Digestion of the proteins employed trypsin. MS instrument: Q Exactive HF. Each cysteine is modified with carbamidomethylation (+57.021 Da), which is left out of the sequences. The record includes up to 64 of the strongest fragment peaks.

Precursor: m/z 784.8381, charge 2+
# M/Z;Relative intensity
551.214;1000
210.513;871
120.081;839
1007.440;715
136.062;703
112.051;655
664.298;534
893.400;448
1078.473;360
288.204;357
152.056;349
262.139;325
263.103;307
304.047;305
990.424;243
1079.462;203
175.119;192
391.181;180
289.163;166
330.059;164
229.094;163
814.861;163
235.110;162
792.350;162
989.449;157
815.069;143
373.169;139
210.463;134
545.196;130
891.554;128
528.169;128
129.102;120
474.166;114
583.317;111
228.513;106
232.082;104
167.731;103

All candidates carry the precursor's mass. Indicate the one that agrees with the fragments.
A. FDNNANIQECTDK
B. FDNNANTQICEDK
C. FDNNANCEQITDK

B, which is FDNNANTQICEDK.

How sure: 0.99
Matched peaks: 551.214 y4; 120.081 immonium F; 1007.440 y8; 664.298 y5; 893.400 y7; 1078.473 y9; 262.139 y2; 263.103 b2; 990.424 y8-17; 391.181 y3; 229.094 internal-NN; 235.110 a2; 792.350 y6; 989.449 y8-18; 373.169 y3-18; 545.196 b5-17; 129.102 y1-18; 474.166 b4-17